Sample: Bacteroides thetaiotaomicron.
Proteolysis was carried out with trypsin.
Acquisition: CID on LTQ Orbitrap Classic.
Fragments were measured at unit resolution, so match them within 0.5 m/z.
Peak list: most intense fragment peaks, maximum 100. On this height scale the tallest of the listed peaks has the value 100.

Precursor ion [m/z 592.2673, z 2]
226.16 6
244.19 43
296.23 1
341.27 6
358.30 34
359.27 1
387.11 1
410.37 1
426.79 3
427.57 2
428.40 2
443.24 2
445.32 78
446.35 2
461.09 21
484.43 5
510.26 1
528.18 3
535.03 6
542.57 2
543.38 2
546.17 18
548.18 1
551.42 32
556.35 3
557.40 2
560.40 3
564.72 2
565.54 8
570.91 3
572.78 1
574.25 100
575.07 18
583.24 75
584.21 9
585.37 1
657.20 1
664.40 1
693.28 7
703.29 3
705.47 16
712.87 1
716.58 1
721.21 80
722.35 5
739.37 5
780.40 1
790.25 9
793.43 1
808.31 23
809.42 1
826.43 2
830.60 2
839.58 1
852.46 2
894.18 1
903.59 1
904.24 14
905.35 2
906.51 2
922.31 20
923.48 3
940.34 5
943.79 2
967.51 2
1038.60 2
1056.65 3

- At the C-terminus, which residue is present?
  The residue is lysine (K).

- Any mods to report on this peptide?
  Yes. The peptide carries the following: oxidation on M4.

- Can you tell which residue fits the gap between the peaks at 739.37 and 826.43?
  Gap 87.06: serine (S), residue mass 87.03.

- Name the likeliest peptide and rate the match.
  ESDM[+15.9949]LFSNPK
Confidence: confident

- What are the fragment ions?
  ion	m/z
y2-H2O+	226.16
y2+	244.19
y3-NH3+	341.27
y3+	358.30
y3+ isotope	359.27
y7++	426.79
y4+	445.32
y4+ isotope	446.35
b4-H2O+	461.09
y8++	484.43
b5-H2O+	574.25
b5-H2O+ isotope	575.07
prec-H2O++	583.24
y6+	705.47
b6+	739.37
b7-H2O+	808.31
b7-H2O+ isotope	809.42
b7+	826.43
b8-H2O+	922.31
b8+	940.34
y8+	967.51

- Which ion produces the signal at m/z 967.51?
  The annotation at m/z 967.51 is y8+, which stands for the last 8 residues (DMLFSNPK), charge 1+.

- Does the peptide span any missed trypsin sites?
  No missed sites.

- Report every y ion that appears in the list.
  y2, y3, y4, y6, y7 and y8.

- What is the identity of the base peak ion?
  m/z 574.25 is labelled b5-H2O+, which refers to the first 5 residues (ESDML), charge 1+ after loss of water.